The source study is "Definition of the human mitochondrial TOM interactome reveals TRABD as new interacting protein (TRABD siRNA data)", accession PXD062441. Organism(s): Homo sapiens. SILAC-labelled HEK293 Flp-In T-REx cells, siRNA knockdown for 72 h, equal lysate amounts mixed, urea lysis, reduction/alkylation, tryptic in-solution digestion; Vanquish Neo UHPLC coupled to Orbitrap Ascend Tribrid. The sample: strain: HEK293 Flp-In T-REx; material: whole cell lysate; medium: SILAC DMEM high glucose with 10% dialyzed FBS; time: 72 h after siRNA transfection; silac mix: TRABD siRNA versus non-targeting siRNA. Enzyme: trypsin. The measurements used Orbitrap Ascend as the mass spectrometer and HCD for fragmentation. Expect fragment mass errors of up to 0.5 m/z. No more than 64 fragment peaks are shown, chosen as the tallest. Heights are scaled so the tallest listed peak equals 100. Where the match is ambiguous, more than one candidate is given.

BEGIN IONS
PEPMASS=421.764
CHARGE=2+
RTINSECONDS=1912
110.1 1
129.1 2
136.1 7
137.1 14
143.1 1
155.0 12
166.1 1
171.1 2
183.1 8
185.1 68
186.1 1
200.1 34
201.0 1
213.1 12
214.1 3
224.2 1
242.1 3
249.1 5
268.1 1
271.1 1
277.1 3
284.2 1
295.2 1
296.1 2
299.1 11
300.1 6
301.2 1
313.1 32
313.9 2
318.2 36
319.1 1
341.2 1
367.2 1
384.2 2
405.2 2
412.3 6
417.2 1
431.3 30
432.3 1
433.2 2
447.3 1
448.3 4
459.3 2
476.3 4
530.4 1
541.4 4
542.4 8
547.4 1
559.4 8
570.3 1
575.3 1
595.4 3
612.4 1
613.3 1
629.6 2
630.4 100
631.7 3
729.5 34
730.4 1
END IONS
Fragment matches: 155.0 -> y1, 318.2 -> y2, 431.3 -> y3, 559.4 -> y4, 630.4 -> y5, 729.5 -> y6, 213.1 -> b2, 412.3 -> b4, 137.1 -> y1-H2O, 541.4 -> y4-H2O, 542.4 -> y4-NH3, 185.1 -> a2, 384.2 -> a4, 136.1 -> imm. Y, 432.3 -> y3 13C, 730.4 -> y6 13C
Candidates:
1. LVAQLYK(+8) - 0.99
PTMs: a heavy SILAC label on K7 | Calculated mass: 841.5153 Da | Intensity explained: 69% | Observed mass: 841.513 Da | Residues whose order the peaks leave open: none